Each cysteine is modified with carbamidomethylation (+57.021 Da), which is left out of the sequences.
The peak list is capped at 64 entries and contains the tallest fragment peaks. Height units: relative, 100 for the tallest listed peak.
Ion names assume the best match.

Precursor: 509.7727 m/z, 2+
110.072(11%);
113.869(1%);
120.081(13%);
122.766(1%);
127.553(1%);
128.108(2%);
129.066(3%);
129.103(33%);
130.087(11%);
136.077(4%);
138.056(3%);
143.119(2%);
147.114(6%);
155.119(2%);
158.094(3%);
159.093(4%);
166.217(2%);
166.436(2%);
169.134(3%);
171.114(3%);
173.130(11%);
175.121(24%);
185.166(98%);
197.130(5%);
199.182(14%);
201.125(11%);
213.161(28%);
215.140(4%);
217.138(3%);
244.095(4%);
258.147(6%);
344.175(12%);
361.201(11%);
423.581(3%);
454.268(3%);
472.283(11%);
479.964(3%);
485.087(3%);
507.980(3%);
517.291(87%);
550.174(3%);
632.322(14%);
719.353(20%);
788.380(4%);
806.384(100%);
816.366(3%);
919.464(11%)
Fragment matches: y1+ at 175.121, y2+ at 361.201, y4+ at 517.291, y5+ at 632.322, y6+ at 719.353, y7+ at 806.384, y8+ at 919.464, b2+ at 213.161, y1-NH3+ at 158.094, y2-NH3+ at 344.175, y7-H2O+ at 788.380, a2+ at 185.166, int. LS-CO at 173.130, int. LS at 201.125, Imm-W at 159.093
Proposed peptide: VLSSDGVWR, 0.99
Modified residues: none | Theoretical neutral mass: 1017.5243 Da | Error: +6.4 ppm | Bonds covered: 7 of 8 | Observed mass: 1017.531 Da | Residues the ladder does not order: G6-V7

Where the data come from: Taxon: Homo sapiens. Fragmentation: HCD.